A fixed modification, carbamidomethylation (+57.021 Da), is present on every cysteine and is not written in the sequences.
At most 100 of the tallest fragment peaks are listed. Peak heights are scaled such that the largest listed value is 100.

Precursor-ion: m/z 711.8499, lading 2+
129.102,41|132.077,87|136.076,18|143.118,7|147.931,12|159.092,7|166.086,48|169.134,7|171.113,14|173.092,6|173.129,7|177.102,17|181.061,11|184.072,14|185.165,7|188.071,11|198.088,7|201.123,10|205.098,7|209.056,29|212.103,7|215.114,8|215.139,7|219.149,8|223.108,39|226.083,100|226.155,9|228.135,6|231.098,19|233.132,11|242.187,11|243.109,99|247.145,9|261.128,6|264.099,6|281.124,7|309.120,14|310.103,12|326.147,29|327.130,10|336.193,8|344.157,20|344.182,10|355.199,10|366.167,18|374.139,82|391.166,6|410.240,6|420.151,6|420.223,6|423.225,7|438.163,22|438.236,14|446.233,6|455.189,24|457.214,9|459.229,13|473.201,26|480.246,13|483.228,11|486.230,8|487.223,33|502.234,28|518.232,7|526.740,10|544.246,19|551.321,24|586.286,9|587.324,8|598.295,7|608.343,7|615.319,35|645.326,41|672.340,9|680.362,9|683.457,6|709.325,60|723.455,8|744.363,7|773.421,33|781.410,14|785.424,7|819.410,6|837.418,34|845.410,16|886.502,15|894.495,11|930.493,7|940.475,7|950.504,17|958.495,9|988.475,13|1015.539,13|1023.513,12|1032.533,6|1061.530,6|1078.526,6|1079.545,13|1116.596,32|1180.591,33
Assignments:
| m/z | ion |
|---|---|
| 166.086 | y1 |
| 223.108 | y2 |
| 336.193 | y3 |
| 483.228 | y4 |
| 709.325 | y6 |
| 837.418 | y7 |
| 950.504 | y8 |
| 1079.545 | y9 |
| 1180.591 | y10 |
| 243.109 | b2 |
| 344.157 | b3 |
| 473.201 | b4 |
| 586.286 | b5 |
| 940.475 | b8 |
| 205.098 | y2-H2O |
| 645.326 | y6-CH4SO |
| 773.421 | y7-CH4SO |
| 819.410 | y7-H2O |
| 886.502 | y8-CH4SO |
| 1061.530 | y9-H2O |
| 1116.596 | y10-CH4SO |
| 226.083 | b2-NH3 |
| 326.147 | b3-H2O |
| 327.130 | b3-NH3 |
| 455.189 | b4-H2O |
| 1023.513 | b9-CH4SO |
| 215.114 | a2 |
| 344.182 | TEI internal |
| 355.199 | KPE internal |
| 374.139 | PEM[Oxidation] internal |
| 487.223 | PEM[Oxidation]I internal |
| 502.234 | KPEM[Oxidation] internal |
| 544.246 | PEM[Oxidation]IG internal |
Rank 1: NQTEIKPEM[Oxidation]IGF (0.99)
Molecular formula: C62H99N15O21S | Calculated mass: 1421.6861 Da | Error: -0.6 ppm | Matched intensity: 53% | From protein: Small ribosomal subunit protein uS19 (rps-15, Q9XVP0) | Residues: 109-120

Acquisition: Sample: Caenorhabditis elegans. The sample: strain: syp-4::ha(ie29); gfp::cosa-1(meIs8); genotype: HA-tagged SYP-4, GFP-tagged COSA-1; material: meiotic nuclei from germline; time: young adult (48 hours after L1); medium: peptone-enriched nematode growth medium with E. coli OP50; treatment: bait: anti-HA antibody (SYP-4::HA); extract: anti-HA immunoprecipitation, in-gel digestion. Peptides were generated by digestion with chymotrypsin.